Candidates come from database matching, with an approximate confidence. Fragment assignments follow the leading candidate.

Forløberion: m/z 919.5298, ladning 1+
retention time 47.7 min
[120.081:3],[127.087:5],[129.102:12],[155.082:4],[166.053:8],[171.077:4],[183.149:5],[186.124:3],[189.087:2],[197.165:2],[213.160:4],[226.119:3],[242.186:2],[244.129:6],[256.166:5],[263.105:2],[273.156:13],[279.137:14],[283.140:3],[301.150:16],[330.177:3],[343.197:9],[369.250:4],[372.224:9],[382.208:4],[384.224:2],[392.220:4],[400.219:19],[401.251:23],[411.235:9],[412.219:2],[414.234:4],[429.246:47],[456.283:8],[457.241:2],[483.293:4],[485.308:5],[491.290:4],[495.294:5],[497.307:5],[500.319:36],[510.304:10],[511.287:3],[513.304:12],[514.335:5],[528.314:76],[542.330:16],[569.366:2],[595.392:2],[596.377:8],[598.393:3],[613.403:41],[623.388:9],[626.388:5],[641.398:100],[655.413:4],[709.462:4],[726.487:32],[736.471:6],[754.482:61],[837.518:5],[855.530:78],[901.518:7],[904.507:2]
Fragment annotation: 166.053 is y1+; 186.124 is b2+; 213.160 is internal VI; 226.119 is internal SGV-H2O; 244.129 is internal SGV; 256.166 is internal GVV; 273.156 is b3+; 279.137 is y2+; 301.150 is internal GSGV; 330.177 is b4+; 343.197 is internal SGVV; 369.250 is internal GVVI; 392.220 is y3+; 401.251 is a5+; 411.235 is b5-H2O+; 412.219 is b5-NH3+; 429.246 is b5+; 491.290 is y4+; 500.319 is a6+; 510.304 is b6-H2O+; 511.287 is b6-NH3+; 528.314 is b6+; 613.403 is a7+; 623.388 is b7-H2O+; 641.398 is b7+; 726.487 is a8+; 736.471 is b8-H2O+; 754.482 is b8+; 855.530 is parent-CH4SO+; 901.518 is parent-H2O+
Ranking:
1. KGSGVVIIM[Oxidation] [very high, 99%]
Chemical formula: C40H74N10O12S; Monoisotopic mass: 918.5208 Da; Precursor mass error: +1.8 ppm; Share of listed intensity explained: 78%; Bond coverage: 7 of 8; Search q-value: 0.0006; From protein: Peroxisomal multifunctional enzyme type 2 (HSD17B4, P51659); Residues: 435-443; Protein's organism: Homo sapiens; Measured neutral mass: 918.523 Da; Order not shown by the fragments: K1-G2

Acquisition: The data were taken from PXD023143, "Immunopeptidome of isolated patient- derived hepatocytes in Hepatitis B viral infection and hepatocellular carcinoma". Taxonomy: Homo sapiens. Sample conditions: extract: HLA-I bound peptides (immunoprecipitation). The workflow contained no protease digestion step. The measurements used Orbitrap Fusion Lumos as the mass spectrometer and HCD for fragmentation.